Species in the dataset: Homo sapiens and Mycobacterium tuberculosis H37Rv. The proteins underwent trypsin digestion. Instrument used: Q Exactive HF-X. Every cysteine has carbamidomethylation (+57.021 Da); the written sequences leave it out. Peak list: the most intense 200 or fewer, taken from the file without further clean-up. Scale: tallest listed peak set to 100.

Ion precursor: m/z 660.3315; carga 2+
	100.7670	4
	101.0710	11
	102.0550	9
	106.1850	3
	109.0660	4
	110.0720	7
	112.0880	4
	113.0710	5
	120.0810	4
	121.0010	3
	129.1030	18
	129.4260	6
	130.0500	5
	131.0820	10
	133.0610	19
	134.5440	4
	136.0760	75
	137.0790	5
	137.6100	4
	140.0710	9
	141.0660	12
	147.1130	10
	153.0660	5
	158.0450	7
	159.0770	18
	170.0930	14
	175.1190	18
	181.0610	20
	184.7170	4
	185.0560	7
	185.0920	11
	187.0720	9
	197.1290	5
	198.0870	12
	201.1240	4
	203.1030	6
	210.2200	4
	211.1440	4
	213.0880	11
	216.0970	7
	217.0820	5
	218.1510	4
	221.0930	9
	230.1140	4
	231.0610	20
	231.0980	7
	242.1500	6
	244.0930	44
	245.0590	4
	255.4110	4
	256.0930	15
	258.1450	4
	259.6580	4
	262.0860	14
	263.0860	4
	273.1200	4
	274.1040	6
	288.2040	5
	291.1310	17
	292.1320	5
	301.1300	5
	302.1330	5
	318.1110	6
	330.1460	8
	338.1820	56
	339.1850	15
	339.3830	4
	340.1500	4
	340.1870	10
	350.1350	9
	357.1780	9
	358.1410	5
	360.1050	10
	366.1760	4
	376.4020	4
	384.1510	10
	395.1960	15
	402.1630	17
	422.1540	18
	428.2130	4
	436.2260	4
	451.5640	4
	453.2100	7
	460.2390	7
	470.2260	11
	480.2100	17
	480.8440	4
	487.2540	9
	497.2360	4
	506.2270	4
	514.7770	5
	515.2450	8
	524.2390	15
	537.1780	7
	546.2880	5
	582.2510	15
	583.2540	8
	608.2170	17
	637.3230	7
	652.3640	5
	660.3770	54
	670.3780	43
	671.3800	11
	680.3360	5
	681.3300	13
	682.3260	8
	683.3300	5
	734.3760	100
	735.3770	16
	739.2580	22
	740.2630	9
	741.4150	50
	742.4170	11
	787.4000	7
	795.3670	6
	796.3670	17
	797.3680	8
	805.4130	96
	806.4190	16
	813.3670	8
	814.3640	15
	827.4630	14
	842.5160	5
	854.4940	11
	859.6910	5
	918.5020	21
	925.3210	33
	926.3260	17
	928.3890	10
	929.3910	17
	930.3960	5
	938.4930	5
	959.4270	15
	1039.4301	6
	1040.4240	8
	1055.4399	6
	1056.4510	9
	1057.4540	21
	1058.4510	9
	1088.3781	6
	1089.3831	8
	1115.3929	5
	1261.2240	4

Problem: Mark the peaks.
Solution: 147.1130 y1 +K, 395.1960 y3 +M(+15.99)T, 524.2390 y4 +E, 637.3230 y5 +L, 734.3760 y6 +P, 805.4130 y7 +A, 918.5020 y8 +I, 159.0770 b2 +GT, 274.1040 b3 +D, 402.1630 b4 +Q, 515.2450 b5 +I, 129.1030 y1-H2O, 460.2390 y4-CH4SO, 506.2270 y4-H2O, 670.3780 y6-CH4SO, 741.4150 y7-CH4SO, 787.4000 y7-H2O, 854.4940 y8-CH4SO, 514.7770 y9-H2O^2, 141.0660 b2-H2O, 256.0930 b3-H2O, 384.1510 b4-H2O, 497.2360 b5-H2O, 131.0820 a2, 487.2540 a5, 340.1870 int. PLE, 357.1780 int. DQI, 428.2130 int. DQIA, 101.0710 Q immonium, 102.0550 E immonium, 671.3800 y6-CH4SO M+1, 735.3770 y6 M+1, 742.4170 y7-CH4SO M+1, 806.4190 y7 M+1

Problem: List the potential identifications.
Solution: {"GTDQIAPLEM(+15.99)TK": "firm, 99%"}

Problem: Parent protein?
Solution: 5-methyltetrahydropteroyltriglutamate--homocysteine methyltransferase (metE, P9WK07, Mycobacterium tuberculosis), residues 107 to 118.

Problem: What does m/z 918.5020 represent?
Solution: The peak at m/z 918.5020 comes from y8, that is, the last 8 residues (IAPLEMTK), charge 1+.

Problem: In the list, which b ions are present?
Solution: b2, b3, b4 and b5.